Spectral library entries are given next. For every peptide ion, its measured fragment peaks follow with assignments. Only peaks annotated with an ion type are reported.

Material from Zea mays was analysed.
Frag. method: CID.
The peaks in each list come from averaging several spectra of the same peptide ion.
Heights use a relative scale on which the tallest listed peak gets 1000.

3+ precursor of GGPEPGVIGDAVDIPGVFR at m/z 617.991
- 288.163:75 = y5^2
- 313.142:26 = a4
- 341.139:56 = b4
- 478.270:162 = y4
- 539.273:83 = internal-PGVIGD
- 558.295:62 = y5-NH3
- 575.321:1000 = y5
- 594.278:143 = b7
- 688.404:150 = y6
- 707.361:130 = b8
- 756.406:56 = y15^2
- 803.429:409 = y7
- 879.408:63 = b10
- 902.498:65 = y8
- 903.490:48 = y8+i
- 932.435:43 = b11-H2O
- 950.444:167 = b11
- 1145.581:29 = y11
- 1164.538:127 = b13
ID confidence: 0.99

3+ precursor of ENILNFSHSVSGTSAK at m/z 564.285
- 244.088:162 = b2
- 339.158:120 = b3-H2O
- 480.733:192 = y10^2
- 545.261:114 = y11-H2O^2
- 550.273:249 = y6
- 554.266:294 = y11^2
- 558.601:105 = parent-NH3^3
- 602.776:163 = y12-NH3^2
- 611.286:831 = y12^2
- 649.344:162 = y7
- 658.826:113 = y13-H2O^2
- 667.830:1000 = y13^2
- 724.367:213 = y14^2
- 724.870:284 = y14^2+i
- 736.374:401 = y8
- 781.393:126 = y15^2
- 873.430:223 = y9
- 960.460:186 = y10
- 1221.578:47 = y12
ID confidence: 0.99

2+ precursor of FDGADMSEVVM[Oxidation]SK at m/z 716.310
- 235.101:108 = a2
- 263.096:140 = b2
- 320.117:409 = b3
- 359.115:130 = internal-DGAD
- 363.159:165 = y3-H2O
- 381.171:247 = y3
- 480.239:300 = y4
- 488.169:189 = b5-H2O
- 506.179:387 = b5
- 579.304:282 = y5
- 637.220:188 = b6
- 707.295:177 = parent-H2O^2
- 707.797:239 = parent-NH3^2
- 708.350:359 = y6
- 731.384:219 = y7-CH4SO
- 795.380:1000 = y7
- 853.294:98 = b8
- 862.419:169 = y8-CH4SO
- 926.417:410 = y8
- 977.446:128 = y9-CH4SO
- 1041.443:687 = y9
- 1112.481:135 = y10
- 1169.502:347 = y11
- 1284.535:101 = y12
- 1285.524:134 = y12+i
ID confidence: 0.99